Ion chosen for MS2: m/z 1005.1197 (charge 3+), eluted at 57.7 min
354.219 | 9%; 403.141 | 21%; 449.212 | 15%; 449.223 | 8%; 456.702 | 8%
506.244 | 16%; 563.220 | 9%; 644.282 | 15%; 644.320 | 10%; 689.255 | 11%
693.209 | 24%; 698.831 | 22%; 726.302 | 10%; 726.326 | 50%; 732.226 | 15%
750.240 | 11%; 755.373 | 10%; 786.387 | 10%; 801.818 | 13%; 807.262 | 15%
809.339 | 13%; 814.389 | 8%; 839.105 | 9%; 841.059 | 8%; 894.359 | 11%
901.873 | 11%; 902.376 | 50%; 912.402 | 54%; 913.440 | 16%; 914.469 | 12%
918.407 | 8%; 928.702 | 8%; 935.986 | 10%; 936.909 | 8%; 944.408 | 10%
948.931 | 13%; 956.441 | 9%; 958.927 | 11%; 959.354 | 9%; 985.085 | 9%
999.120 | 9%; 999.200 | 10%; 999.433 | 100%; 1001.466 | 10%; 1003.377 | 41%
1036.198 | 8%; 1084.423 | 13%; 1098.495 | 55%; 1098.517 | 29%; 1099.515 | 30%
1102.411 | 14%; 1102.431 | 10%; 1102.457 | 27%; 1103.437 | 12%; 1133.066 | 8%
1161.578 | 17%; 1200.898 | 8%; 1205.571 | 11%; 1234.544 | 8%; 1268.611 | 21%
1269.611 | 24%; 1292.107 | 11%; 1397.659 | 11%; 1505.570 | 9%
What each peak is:
y4+: 449.223
y5+: 506.244
y7+: 726.326
y8+: 912.402
y8++: 456.702
y9+: 999.433
y10+: 1098.495
y12+: 1268.611
y13++: 698.831
y14++: 755.373
y18++: 956.441
b7+: 693.209
b8+: 750.240
b9+: 807.262
b11+: 1003.377
b12+: 1102.457
b8-H2O+: 732.226
b12-H2O+: 1084.423
p-H2O+++: 999.120
internal CNGQ: 403.141
y12+ 13C: 1269.611
Call: DSCQGDSGGPVVCNGQLQGIVSWGYGCAQK
How sure: 0.90
Modified residues: none | Chemical formula: C125H193N37O44S3 | Precursor mass error: +6.9 ppm | Bonds covered: 14 of 29 | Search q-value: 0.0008 | Protein match: Trypsin (P00761) | Protein positions: 179-208 | Species: Sus scrofa | Order taken from the database: D1-S7, P10-V11, C13-Q16, G19-I20, G24-Y25, C27-K30

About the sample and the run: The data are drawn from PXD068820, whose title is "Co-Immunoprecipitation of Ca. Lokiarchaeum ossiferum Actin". The sample was sourced from Candidatus Lokiarchaeum ossiferum. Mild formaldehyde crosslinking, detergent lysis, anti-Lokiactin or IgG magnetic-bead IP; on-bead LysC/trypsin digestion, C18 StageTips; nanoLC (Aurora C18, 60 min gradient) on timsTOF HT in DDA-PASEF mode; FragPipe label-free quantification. Sample conditions: material: formaldehyde-crosslinked cell lysate; treatment: anti-Lokiactin antibody pull-down; extract: immunoprecipitation, on-bead digest. The peptides come from proteins digested with trypsin. MS used: timsTOF HT.